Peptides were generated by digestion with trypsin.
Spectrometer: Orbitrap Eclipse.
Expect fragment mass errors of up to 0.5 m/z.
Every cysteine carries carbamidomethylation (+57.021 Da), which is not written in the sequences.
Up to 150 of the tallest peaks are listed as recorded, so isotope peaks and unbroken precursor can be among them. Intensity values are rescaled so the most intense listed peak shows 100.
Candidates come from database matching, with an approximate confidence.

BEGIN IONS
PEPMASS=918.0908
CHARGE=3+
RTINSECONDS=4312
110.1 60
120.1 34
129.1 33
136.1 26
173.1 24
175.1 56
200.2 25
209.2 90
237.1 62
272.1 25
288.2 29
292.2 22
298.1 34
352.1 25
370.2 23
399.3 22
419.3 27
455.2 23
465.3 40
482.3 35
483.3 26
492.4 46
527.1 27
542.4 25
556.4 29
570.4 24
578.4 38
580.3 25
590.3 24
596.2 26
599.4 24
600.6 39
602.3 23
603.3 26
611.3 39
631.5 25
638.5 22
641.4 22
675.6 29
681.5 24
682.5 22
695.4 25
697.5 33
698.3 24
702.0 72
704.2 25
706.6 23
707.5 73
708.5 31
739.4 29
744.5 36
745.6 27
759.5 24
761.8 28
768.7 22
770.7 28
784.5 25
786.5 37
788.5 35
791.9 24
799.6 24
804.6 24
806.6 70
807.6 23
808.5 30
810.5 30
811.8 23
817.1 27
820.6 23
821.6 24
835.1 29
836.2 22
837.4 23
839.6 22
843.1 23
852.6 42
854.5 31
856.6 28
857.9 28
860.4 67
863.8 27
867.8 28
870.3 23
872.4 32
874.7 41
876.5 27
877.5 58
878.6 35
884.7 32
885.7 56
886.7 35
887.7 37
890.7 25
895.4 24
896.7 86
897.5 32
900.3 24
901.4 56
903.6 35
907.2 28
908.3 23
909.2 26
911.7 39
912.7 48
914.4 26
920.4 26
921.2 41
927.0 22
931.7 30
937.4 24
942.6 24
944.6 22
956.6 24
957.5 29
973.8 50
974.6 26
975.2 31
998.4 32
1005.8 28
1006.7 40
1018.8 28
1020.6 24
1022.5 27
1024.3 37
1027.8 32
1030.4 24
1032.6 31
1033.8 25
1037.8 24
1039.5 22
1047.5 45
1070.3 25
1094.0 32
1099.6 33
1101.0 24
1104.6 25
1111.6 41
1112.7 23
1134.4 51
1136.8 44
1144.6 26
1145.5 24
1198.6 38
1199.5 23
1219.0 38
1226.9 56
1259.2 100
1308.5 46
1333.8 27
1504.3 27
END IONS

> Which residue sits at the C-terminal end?
Residue: arginine (R).

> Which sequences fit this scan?
HVDLLEVAQETDGFSGSDLKEM[+15.9949]CR
How sure: confident, 99%

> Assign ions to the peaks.
y_1 +R = 175.1, y_3 +M[+15.9949]C = 482.3, y_4 +E = 611.3, y_5 +K = 739.4, y_6 +L = 852.6, y_9 +GSD = 1111.6, y_9^2 = 556.4, y_10 +S = 1198.6, y_12^2 +GF = 702.0, y_13^2 +D = 759.5, y_15^2 +ET = 874.7, y_17^2 +AQ = 973.8, y_20^2 +LEV = 1144.6, y_23^2 +VDL = 1308.5, b_2 +HV = 237.1, b_3 +D = 352.1, b_4 +L = 465.3, b_5 +L = 578.4, b_6 +E = 707.5, b_7 +V = 806.6, b_8 +A = 877.5, b_15^2 = 821.6, b_23^3 = 860.4, a_2 = 209.2, imm(H) = 110.1, imm(F) = 120.1, b_6 iso1 = 708.5, b_7 iso1 = 807.6, b_8 iso1 = 878.6, y_9 iso1 = 1112.7, y_10 iso1 = 1199.5

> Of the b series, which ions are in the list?
b2, b3, b4, b5, b6, b7, b8, b15 and b23.